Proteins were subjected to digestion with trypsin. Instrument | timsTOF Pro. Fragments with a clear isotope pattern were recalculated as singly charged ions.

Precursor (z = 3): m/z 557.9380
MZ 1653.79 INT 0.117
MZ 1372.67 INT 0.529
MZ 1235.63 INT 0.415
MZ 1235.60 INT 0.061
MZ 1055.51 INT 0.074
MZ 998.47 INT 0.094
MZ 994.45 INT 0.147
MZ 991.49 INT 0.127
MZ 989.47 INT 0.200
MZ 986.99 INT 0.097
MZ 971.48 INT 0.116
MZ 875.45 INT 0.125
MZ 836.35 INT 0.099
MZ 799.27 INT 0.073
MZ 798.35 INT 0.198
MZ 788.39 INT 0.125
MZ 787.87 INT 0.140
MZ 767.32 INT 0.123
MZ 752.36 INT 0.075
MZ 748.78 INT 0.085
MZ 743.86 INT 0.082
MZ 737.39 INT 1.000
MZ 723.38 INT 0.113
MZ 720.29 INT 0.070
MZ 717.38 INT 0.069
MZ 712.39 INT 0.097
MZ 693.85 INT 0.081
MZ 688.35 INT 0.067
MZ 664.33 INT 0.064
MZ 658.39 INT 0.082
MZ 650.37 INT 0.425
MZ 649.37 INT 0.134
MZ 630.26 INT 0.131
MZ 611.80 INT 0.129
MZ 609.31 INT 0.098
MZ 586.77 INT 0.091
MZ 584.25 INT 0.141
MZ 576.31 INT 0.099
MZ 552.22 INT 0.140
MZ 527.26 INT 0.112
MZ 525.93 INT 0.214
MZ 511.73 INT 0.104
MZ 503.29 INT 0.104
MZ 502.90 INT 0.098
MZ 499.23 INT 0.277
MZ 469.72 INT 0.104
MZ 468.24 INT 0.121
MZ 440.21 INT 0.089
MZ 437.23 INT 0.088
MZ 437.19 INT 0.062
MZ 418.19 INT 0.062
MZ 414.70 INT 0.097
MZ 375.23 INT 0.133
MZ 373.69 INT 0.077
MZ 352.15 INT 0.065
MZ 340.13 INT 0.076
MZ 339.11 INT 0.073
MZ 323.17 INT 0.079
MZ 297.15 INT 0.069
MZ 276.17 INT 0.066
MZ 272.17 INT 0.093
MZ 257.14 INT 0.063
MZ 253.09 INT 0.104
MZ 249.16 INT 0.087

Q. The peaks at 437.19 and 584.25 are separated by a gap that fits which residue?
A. gap=147.06; residue=phenylalanine (F); residue mass=147.07

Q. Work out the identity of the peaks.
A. 276.17 y2; 375.23 y3; 503.29 y4; 650.37 y5; 737.39 y6; 989.47 y8; 1235.63 y10; 1372.67 y11; 752.36 y12²⁺; 787.87 y13²⁺; 437.19 b4; 584.25 b5; 798.35 b7; 511.73 b9²⁺; 971.48 y8-H2O; 609.31 y10-H2O²⁺; 743.86 y12-NH3²⁺

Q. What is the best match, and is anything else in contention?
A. PAMHFVDHSFQVTR
ID confidence: 0.99

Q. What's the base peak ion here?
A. m/z 737.39 is due to y6, that is, the last 6 residues (SFQVTR), charge 1+.